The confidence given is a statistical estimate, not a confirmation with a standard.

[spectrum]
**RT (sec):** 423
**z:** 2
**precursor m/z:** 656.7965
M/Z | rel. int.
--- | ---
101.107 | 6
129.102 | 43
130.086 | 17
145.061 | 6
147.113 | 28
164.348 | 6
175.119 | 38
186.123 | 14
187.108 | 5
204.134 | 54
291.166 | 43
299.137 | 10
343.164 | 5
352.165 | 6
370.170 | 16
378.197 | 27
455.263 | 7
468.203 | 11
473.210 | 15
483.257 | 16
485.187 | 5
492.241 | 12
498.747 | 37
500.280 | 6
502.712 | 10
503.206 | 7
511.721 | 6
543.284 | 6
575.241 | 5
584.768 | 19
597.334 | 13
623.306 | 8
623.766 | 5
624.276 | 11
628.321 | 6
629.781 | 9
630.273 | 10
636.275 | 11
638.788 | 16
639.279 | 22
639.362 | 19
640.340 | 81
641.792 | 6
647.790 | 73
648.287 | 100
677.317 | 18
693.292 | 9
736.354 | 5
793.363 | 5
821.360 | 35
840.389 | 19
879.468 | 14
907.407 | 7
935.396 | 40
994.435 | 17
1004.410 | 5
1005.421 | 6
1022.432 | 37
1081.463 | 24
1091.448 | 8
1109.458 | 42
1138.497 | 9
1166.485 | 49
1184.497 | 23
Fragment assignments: immonium K = 101.107; y_1-H2O = 129.102; y_1-NH3 = 130.086; b_2 = 145.061; y_1 = 147.113; y_2-H2O = 186.123; y_2-NH3 = 187.108; y_2 = 204.134; y_3 = 291.166; y_4 = 378.197; b_9++ = 468.203; b_5 = 473.210; y_5 = 492.241; y_9++ = 498.747; b_10-H2O++ = 502.712; b_10-NH3++ = 503.206; b_10++ = 511.721; y_11++ = 584.768; b_6 = 636.275; precursor-H2O++ = 647.790; precursor-NH3++ = 648.287; y_7 = 677.317; b_7 = 693.292; a_8 = 793.363; b_8 = 821.360; y_8 = 840.389; a_9 = 907.407; b_9 = 935.396; a_10 = 994.435; b_10-H2O = 1004.410; b_10-H2O isotope = 1005.421; b_10 = 1022.432; a_11 = 1081.463; b_11-H2O = 1091.448; b_11 = 1109.458; b_12 = 1166.485
Suggested sequence: GSGDRYGQNSSGK (99%)
Mods: none
Elemental formula: C51H81N19O22
Matched intensity: 69%
Bonds covered: 10 of 12
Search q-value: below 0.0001
Source protein: Inosine-5'-monophosphate dehydrogenase (guaB, B2UQ38)
Position in protein: 396-408
Observed mass: 1311.578 Da

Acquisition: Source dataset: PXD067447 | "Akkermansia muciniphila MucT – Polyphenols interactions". Organism(s): Akkermansia muciniphila ATCC BAA-835. Conditions of this sample: strain: MucT (ATCC BAA-835); material: cells; medium: basal medium; treatment: vehicle control; time: 21 h. The protease used was trypsin. The fragmentation method was HCD, and the measurements were made on Orbitrap Exploris 480.